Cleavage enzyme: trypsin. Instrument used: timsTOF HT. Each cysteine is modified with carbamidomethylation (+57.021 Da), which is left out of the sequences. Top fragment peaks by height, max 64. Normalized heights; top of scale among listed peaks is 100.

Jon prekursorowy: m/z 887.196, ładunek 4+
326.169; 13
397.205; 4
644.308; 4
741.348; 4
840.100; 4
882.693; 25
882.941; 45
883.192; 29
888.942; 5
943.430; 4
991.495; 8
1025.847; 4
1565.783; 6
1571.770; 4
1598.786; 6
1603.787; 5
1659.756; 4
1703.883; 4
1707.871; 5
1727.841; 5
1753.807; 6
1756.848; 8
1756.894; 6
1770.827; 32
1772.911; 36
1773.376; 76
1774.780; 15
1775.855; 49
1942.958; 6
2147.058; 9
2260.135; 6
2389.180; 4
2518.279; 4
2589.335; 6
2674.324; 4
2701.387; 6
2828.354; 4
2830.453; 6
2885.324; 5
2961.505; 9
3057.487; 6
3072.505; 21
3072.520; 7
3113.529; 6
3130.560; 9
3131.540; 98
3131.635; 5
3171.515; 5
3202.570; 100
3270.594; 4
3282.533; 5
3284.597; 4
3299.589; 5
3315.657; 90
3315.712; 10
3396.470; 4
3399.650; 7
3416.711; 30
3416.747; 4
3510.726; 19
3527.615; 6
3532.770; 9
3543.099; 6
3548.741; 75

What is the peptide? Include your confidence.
{"ETLAGDEELAKELGFSKEEVEHLHHNEVEVK": "high"}

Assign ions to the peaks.
991.495 y8; 1598.786 y13; 1727.841 y14; 1942.958 y16; 2147.058 y18; 2260.135 y19; 2389.180 y20; 2701.387 y23; 2830.453 y24; 3131.540 y27; 3202.570 y28; 3315.657 y29; 3416.711 y30; 1603.787 b15; 3072.505 b27; 3171.515 b28; 3399.650 b30; 3057.487 y26-NH3; 3113.529 y27-H2O; 326.169 b3-H2O; 397.205 b4-H2O; 2674.324 b24-H2O; 3282.533 b29-H2O; 882.693 parent-H2O⁴⁺; 882.941 parent-NH3⁴⁺; 1773.376 parent²⁺; 883.192 parent-NH3⁴⁺ iso1

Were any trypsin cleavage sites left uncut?
The enzyme failed to cut after K11 and K17, giving a count of 2.

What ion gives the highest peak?
m/z 3202.570 is labelled y28, which refers to the last 28 residues (AGDEELAKELGFSKEEVEHLHHNEVEVK), charge 1+.

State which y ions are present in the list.
y8, y13, y14, y16, y18, y19, y20, y23, y24, y27, y28, y29 and y30.

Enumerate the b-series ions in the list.
b15, b27, b28 and b30.